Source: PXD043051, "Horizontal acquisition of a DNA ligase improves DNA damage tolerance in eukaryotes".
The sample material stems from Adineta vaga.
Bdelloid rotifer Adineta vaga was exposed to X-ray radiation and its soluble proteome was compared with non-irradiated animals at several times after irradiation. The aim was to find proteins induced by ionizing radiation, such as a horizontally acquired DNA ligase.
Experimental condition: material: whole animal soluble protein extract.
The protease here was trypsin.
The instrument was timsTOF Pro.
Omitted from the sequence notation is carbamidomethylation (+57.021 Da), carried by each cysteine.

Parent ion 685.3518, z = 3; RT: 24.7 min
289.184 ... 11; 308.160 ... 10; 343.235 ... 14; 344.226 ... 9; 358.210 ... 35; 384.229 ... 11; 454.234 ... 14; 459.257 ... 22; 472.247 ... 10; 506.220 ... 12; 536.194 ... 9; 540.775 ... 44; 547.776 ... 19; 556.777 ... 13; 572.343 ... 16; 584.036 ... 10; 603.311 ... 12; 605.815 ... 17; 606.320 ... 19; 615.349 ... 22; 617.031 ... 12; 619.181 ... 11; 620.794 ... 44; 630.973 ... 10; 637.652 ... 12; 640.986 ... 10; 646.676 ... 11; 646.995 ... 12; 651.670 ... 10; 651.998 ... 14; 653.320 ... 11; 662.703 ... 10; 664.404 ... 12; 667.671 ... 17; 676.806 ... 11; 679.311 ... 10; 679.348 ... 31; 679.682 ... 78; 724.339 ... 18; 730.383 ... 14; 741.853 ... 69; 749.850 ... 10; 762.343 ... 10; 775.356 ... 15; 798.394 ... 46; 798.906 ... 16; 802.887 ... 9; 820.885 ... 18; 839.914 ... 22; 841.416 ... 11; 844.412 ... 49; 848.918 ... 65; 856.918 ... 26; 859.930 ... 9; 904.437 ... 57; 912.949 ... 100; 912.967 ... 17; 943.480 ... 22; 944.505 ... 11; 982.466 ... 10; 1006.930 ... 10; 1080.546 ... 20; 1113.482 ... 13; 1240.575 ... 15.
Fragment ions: nothing assigned
ID: none found
Neutral mass: 2053.034 Da